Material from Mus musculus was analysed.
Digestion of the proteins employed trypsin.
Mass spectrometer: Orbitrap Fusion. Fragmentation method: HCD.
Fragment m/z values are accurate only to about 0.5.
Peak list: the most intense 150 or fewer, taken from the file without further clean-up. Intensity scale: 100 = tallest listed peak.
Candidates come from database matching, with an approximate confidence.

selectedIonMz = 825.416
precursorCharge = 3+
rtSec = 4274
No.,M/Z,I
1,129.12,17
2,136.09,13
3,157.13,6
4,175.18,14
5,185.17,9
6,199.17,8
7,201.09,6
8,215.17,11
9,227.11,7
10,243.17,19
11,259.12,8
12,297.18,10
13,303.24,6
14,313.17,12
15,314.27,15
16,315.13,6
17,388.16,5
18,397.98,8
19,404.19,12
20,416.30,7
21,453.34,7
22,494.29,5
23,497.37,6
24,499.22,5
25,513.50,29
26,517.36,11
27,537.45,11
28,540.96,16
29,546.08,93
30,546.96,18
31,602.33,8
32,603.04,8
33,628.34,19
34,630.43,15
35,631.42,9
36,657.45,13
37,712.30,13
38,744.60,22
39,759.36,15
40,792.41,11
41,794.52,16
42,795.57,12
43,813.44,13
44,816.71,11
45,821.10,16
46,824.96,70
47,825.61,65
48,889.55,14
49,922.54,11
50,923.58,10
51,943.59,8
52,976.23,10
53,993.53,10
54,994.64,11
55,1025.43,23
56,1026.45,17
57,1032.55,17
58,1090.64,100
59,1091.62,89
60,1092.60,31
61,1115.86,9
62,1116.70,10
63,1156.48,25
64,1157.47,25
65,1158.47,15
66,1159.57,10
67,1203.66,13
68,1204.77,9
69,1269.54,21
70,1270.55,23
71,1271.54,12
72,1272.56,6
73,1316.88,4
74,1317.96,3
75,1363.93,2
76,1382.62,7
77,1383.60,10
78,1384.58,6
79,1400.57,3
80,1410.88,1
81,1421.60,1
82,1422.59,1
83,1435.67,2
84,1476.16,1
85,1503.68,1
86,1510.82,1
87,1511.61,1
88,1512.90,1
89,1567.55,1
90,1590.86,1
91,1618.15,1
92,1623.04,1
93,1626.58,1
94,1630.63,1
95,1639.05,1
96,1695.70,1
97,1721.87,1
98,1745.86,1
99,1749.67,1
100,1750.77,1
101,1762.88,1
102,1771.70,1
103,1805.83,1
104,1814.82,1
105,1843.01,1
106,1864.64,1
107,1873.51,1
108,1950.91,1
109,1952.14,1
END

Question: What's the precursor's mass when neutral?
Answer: 2473.226 Da [(m/z − 1.00728) × 3].

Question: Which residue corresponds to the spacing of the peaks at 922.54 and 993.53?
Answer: Subtraction gives 70.99, which matches the residue mass of alanine (A) (71.04).

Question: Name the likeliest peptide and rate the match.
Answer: IEAAHCLACDMLIPAQHQLLQR (0.90)

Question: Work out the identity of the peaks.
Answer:
157.13	y1-H2O+
175.18	y1+
215.17	a2+
243.17	b2+
297.18	b3-NH3+
303.24	y2+
313.17	b6++
314.27	b3+
397.98	y6++
416.30	y3+
494.29	a5+
497.37	y8++
546.08	y9++
602.33	y10++
657.45	y5+
792.41	b8-NH3+
794.52	y6+
922.54	y7+
993.53	y8+
1090.64	y9+
1116.70	y20++
1203.66	y10+
1204.77	y10+ iso1
1316.88	y11+
1317.96	y11+ iso1

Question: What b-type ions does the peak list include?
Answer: b2, b3 and b6.

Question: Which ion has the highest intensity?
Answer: Identity of m/z 1090.64: y9+ - the last 9 residues (PAQHQLLQR), charge 1+.

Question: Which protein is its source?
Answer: A-kinase anchor protein 8 (Akap8, Q9DBR0), residues 473 to 494.

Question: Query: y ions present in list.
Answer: y1, y2, y3, y5, y6, y7, y8, y9, y10, y11 and y20.